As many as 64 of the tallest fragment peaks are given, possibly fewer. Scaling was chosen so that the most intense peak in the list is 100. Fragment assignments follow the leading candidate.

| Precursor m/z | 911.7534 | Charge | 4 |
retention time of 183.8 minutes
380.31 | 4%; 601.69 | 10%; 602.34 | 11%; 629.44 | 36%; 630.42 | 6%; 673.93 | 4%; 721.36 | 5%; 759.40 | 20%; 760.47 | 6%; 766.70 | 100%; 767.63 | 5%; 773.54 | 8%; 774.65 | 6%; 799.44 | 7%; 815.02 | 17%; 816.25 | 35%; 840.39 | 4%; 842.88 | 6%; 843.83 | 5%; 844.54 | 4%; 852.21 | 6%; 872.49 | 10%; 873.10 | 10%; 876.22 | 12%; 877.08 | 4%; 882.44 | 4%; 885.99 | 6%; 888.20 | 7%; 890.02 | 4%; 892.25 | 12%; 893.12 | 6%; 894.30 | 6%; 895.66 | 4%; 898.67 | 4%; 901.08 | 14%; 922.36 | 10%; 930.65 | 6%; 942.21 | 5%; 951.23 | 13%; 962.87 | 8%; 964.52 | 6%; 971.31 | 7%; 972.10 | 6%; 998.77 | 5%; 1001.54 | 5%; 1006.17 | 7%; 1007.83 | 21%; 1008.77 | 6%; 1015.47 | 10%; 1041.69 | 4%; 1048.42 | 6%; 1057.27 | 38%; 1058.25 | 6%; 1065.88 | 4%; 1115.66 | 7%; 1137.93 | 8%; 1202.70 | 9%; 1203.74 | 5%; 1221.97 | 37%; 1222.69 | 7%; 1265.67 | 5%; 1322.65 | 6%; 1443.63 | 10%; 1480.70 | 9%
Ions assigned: 759.40 (y(5)), 380.31 (y(5) 2+), 766.70 (y(13) 2+), 816.25 (y(14) 2+), 872.49 (y(15) 2+), 922.36 (y(16) 2+), 1015.47 (y(18) 2+), 1065.88 (y(19) 2+), 1137.93 (y(21) 2+), 1221.97 (y(23) 2+), 815.02 (y(23) 3+), 629.44 (b(5)), 930.65 (b(8)), 1001.54 (b(9)), 1115.66 (b(10)), 1202.70 (b(11)), 852.21 (b(17) 2+), 951.23 (b(19) 2+), 1007.83 (b(20) 2+), 1057.27 (b(21) 2+), 1443.63 (b(29) 2+), 630.42 (b(5) 13C), 760.47 (y(5) 13C), 1203.74 (b(11) 13C)
ID: (+229.16)-AGSALPGFANSPAGSTSVVLVPPAHGTLVPDGNK(+229.16), probability 90%
PTMs: a TMT 6/10/11-plex tag on the N-terminus and a TMT 6/10/11-plex tag on K34
Calculated mass: 3642.9775 Da
Mass error: +1.9 ppm
Intensity explained: 62%
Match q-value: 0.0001
Protein: Protein transport protein Sec16A (SEC16A, O15027)
Organism: Homo sapiens
Measured neutral mass: 3642.984 Da
Residues the ladder does not order: A1-L5, P6-F8, P12-A13, G14-S15, P22-V29, P30-K34

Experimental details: Sampled organism(s): Homo sapiens. Recorded for this sample: run type: fraction series; strain: Jurkat; material: cells; health: T-cell acute lymphoblastic leukemia cell line; time: 4 hours; tmt channels: vehicle (DMSO) x3, ALV1 1 µM, ALV2 1 µM; fraction: 10. Digestion enzyme: trypsin. Fragment spectra were generated by CID and measured on Orbitrap Fusion Lumos. Low-resolution MS/MS; allow 0.5 m/z on fragment masses.